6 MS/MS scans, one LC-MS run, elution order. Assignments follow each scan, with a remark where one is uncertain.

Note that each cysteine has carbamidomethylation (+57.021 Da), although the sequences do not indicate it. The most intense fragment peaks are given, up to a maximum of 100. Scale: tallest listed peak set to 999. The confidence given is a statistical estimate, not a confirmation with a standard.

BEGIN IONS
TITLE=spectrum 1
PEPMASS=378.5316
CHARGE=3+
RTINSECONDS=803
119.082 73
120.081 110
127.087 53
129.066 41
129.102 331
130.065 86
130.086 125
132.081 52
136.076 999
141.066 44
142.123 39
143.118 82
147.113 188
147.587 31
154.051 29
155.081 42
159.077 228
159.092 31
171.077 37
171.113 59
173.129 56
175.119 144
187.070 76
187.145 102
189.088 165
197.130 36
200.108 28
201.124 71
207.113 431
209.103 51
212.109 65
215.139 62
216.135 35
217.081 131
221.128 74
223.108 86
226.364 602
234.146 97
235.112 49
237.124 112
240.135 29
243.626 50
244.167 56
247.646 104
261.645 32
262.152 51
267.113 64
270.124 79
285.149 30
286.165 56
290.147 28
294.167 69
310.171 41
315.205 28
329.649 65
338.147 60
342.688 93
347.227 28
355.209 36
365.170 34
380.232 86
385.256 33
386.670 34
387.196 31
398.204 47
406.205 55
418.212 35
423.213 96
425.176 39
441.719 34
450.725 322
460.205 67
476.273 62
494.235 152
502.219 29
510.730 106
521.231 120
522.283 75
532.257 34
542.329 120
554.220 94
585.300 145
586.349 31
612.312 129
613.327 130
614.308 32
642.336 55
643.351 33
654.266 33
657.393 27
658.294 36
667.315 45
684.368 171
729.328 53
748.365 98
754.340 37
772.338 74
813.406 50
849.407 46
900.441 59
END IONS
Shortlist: no peptide assigned

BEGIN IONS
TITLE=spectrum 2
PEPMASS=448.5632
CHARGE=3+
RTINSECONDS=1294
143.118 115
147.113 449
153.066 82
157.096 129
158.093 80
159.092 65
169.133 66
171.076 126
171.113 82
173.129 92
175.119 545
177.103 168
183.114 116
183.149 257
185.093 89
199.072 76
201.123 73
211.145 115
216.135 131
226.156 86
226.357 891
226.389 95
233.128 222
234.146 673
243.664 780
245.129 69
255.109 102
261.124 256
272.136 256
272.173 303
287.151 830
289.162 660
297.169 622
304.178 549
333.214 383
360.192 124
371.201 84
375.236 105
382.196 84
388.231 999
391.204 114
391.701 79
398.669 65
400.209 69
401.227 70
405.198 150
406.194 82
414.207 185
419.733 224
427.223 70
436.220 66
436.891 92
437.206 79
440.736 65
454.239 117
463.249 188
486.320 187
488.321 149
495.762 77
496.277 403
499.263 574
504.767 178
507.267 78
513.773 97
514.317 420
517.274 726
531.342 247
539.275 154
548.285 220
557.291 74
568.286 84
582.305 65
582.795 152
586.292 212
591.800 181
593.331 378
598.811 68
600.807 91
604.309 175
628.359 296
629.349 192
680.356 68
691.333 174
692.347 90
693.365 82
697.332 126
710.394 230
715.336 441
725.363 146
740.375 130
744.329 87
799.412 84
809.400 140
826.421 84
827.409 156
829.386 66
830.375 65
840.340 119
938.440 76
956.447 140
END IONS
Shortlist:
1. FRPLN[Ammonia-loss]ESEVNR [65%]
Explained peaks: 158.093 is y1-NH3 | 175.119 is y1 | 183.149 is PL-CO internal | 211.145 is PL internal | 272.136 is y2-NH3 | 287.151 is b2-NH3 | 289.162 is y2 | 297.169 is b5-H2O++ | 304.178 is b2 | 371.201 is y3-NH3 | 388.231 is y3 | 401.227 is b3 | 405.198 is b7-H2O++ | 414.207 is b7++ | 437.206 is PLN[Ammonia-loss]E internal | 486.320 is a4 | 499.263 is y4-H2O | 514.317 is b4 | 517.274 is y4 | 586.292 is y5-H2O | 598.811 is y10++ | 604.309 is y5 | 715.336 is y6-H2O | 740.375 is b6 | 799.412 is a7 | 809.400 is b7-H2O | 827.409 is b7 | 830.375 is y7 | 938.440 is b8-H2O | 956.447 is b8

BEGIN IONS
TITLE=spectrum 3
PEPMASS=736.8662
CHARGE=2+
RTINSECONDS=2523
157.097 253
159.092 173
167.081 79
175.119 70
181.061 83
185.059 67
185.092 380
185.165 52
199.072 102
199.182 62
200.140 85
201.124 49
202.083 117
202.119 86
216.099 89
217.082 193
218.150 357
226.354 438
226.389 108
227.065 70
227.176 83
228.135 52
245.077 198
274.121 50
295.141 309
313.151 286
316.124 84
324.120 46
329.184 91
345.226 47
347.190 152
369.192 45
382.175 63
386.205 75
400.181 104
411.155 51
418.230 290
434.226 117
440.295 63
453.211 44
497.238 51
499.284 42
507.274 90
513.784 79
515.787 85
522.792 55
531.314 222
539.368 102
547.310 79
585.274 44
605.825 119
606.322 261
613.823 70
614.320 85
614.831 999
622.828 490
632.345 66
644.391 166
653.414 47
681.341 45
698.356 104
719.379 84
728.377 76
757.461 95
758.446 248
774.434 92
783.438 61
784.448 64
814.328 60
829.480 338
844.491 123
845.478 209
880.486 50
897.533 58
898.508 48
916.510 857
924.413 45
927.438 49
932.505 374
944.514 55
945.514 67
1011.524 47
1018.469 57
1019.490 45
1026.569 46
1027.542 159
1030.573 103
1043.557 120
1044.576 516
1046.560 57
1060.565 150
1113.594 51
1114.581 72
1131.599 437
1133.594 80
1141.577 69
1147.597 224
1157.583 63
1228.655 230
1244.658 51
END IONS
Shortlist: unassigned

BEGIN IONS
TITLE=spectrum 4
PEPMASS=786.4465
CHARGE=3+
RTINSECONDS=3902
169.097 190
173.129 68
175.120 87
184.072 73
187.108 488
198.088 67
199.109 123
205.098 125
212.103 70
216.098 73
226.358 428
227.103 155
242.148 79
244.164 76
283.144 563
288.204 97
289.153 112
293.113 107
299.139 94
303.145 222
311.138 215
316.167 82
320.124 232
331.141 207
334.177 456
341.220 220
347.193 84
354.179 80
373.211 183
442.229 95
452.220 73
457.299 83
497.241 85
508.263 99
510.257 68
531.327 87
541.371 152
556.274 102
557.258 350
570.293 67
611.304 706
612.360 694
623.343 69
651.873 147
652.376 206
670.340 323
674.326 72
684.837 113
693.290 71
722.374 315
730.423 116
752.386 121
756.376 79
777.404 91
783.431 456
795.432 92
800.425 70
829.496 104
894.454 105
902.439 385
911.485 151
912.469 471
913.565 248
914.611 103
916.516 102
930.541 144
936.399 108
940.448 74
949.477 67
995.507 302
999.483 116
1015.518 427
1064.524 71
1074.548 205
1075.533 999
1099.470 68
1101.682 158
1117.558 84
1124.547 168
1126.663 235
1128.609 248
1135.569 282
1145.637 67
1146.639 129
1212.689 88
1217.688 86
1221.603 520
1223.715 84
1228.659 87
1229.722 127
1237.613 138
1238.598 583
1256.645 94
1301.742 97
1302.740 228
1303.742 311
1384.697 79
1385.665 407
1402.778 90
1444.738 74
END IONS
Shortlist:
1. FSRPADLDLIQSTPFKPLALK [75%]
Explained peaks: 457.299 is y8++ | 508.263 is b9++ | 541.371 is y5 | 674.326 is b6 | 902.439 is b8 | 1015.518 is b9 | 1101.682 is y10 | 1128.609 is b10 | 1212.689 is y11-NH3 | 1229.722 is y11 | 1256.645 is b11 | 1444.738 is b13

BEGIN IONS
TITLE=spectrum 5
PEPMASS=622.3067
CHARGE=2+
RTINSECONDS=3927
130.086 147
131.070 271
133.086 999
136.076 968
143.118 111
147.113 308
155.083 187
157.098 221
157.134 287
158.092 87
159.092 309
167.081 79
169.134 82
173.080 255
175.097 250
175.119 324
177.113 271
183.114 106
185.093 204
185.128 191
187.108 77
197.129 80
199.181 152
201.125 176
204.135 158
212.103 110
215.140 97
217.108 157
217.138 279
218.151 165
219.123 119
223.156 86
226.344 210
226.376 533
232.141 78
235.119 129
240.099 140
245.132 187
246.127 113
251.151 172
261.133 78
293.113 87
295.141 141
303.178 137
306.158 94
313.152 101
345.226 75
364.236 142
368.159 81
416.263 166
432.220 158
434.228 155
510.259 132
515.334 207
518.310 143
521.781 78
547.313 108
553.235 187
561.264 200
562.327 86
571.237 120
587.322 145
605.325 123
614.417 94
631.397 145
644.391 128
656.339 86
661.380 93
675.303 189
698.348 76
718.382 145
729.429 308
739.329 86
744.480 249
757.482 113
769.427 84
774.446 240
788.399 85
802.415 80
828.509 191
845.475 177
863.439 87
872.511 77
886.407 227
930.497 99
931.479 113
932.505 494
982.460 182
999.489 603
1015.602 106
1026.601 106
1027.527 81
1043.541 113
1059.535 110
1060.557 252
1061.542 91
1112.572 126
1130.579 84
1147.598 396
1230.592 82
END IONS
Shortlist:
1. MLIFDNTFSR [90%]
Formula: C56H86N14O16S
Error: -6.3 ppm
Explained intensity: 13%
Bond coverage: 7 of 9
Order not shown by the fragments: D5-N6, T7-F8
Explained peaks: 158.092 is y1-NH3 | 175.119 is y1 | 217.138 is a2 | 245.132 is b2 | 510.259 is y4 | 739.329 is y6 | 886.407 is y7 | 982.460 is b8 | 999.489 is y8 | 1112.572 is y9

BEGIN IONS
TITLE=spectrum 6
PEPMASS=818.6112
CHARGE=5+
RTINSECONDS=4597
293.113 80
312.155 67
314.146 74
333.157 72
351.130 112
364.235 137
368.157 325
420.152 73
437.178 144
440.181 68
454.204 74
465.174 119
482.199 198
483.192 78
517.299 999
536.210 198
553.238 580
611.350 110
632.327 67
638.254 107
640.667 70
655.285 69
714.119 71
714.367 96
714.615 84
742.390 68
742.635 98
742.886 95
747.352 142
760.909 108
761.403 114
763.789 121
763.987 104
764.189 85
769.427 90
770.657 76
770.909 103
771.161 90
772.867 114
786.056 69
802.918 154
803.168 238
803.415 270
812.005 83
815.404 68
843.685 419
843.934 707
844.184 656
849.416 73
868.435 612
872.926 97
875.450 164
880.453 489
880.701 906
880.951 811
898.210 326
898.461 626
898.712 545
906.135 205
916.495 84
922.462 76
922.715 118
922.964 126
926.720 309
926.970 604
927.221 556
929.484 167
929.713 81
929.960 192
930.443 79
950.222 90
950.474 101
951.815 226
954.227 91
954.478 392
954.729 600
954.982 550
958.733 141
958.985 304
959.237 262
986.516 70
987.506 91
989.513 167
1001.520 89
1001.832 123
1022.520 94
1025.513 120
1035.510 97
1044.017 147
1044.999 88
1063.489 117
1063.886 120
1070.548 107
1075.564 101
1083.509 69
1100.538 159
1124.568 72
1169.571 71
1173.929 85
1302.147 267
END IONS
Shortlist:
1. EQQNAFYEILHLPNLTEEQRN[Deamidated]GFIQSLKDDPSVSK [75%]
2. EQQNAFYEILHLPN[Deamidated]LTEEQRNGFIQSLKDDPSVSK [5%]
Explained peaks (best match): 314.146 is QNA internal | 333.157 is NAF internal | 364.235 is ILH internal | 368.157 is b3-H2O | 440.181 is FYE internal | 482.199 is b4-H2O | 483.192 is b4-NH3 | 517.299 is y5 | 553.238 is b5-H2O | 632.327 is y6 | 640.667 is y17+++ | 747.352 is y7 | 760.909 is y14++ | 849.416 is b14++ | 868.435 is y23+++ | 875.450 is y8 | 906.135 is y24+++ | 951.815 is y25+++ | 989.513 is y26+++ | 1075.564 is y10 | 1124.568 is y29+++ | 1302.147 is y23++

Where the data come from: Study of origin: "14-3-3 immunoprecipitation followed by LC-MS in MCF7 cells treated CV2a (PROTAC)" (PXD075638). Material from Homo sapiens was analysed. The study tests whether a molecular glue-based PROTAC (CV2a), linking a 14-3-3/ERα stabilizer to a VHL ligand, stabilizes the 14-3-3/ERα complex in cells. MCF7 cells were treated with vehicle (DMSO) or 10 µM CV2a for 6 or 24 h, and endogenous 14-3-3 was immunoprecipitated and its interactors were profiled by label-free LC-MS/MS. Sample conditions: strain: MCF7; material: cells; extract: pan-14-3-3 immunoprecipitation. Proteolytic enzyme: trypsin. Mass spectrometer: Orbitrap Exploris 480. Fragmentation method: HCD.